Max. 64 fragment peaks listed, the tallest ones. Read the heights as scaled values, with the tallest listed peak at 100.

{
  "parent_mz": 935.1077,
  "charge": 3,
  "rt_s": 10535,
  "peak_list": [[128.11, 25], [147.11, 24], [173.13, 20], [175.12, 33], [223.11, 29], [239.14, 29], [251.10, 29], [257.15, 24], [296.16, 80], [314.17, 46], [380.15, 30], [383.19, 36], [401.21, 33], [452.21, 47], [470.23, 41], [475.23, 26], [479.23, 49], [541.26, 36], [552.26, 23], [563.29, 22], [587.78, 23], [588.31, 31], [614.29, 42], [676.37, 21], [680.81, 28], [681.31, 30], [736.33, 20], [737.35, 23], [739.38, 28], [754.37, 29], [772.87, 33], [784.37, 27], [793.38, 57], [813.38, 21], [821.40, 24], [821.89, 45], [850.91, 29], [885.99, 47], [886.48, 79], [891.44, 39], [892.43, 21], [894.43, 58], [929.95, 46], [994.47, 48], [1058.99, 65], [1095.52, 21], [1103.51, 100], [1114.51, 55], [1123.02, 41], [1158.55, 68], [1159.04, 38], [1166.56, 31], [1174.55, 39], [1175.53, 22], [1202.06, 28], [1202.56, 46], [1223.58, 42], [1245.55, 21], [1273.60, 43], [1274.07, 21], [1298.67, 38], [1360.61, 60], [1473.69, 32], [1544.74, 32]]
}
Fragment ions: {"175.12": "y1 +R", "754.37": "y6", "891.44": "y7 +H", "1103.51": "y9 +PD", "552.26": "y9++", "1174.55": "y10 +A", "587.78": "y10++", "1360.61": "y12 +GE", "680.81": "y12++", "1473.69": "y13 +L", "737.35": "y13++", "1544.74": "y14 +A", "772.87": "y14++", "850.91": "y16++ +GV", "894.43": "y17++ +S", "929.95": "y18++ +A", "994.47": "y19++ +E", "1058.99": "y20++ +E", "1123.02": "y21++ +Q", "1158.55": "y22++ +A", "1202.06": "y23++ +S", "1274.07": "y25++ +GS", "257.15": "b2 +[Acetyl]-LT", "314.17": "b3 +G", "401.21": "b4 +S", "1114.51": "y21-NH3++", "239.14": "b2-H2O", "296.16": "b3-H2O", "383.19": "b4-H2O", "470.23": "b5-H2O", "541.26": "b6-H2O", "128.11": "a1", "223.11": "SY-CO internal", "251.10": "SY internal", "380.15": "SYE internal", "681.31": "y12++ iso1", "1202.56": "y23++ iso1"}
Sequences that fit:
* [Acetyl]-LTGSSAQEEASGVALGEAPDHSYESLR, confident, 99%
Elemental formula: C117H183N33O47
Bond coverage: 18 of 26
Species: Homo sapiens
Observed mass: 2802.301 Da
Stretches of unproven order: L1-T2, G12-V13, G16-E17, P19-D20, S22-L26

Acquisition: The specimen is from Homo sapiens. Experimental condition: material: cell line; strain: OVISE. The peptides come from proteins digested with trypsin. Peptides were fragmented with HCD.